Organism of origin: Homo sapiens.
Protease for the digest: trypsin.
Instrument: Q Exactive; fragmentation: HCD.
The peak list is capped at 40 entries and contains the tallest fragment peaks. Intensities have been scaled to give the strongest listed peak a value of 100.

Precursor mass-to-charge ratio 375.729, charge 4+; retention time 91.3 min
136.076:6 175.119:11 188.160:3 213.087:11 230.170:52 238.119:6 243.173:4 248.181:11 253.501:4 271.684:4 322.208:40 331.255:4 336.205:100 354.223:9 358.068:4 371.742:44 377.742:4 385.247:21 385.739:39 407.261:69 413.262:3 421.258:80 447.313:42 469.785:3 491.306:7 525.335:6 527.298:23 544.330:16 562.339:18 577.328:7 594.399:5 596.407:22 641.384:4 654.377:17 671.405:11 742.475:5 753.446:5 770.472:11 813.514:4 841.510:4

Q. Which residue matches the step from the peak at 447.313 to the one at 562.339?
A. A residue mass of 115.027, that of aspartate (D), matches the observed gap of 115.026.

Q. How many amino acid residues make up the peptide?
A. Length: 10 residues.

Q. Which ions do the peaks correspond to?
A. 213.087 [internal PD], 230.170 [tag ion], 243.173 [b2(2+)], 271.684 [b3(2+)], 336.205 [b4(2+)], 385.739 [b5(2+)], 421.258 [b6(2+)], 447.313 [y2], 469.785 [b7(2+)], 525.335 [b3-NH3], 527.298 [b8(2+)], 544.330 [y3-H2O], 562.339 [y3], 577.328 [y9-H2O(2+)], 641.384 [y4-H2O], 654.377 [b4-NH3], 671.405 [b4], 742.475 [a5], 753.446 [b5-NH3], 770.472 [b5], 813.514 [a6], 841.510 [b6]

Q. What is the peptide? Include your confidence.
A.
1) (tmt)-VRGEVAPDAK(tmt) (firm)

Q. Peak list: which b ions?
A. b2, b3, b4, b5, b6, b7 and b8.

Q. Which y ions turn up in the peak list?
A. y2 and y3.

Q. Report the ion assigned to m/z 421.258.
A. m/z 421.258, ion b6(2+), the first 6 residues (VRGEVA), charge 2+.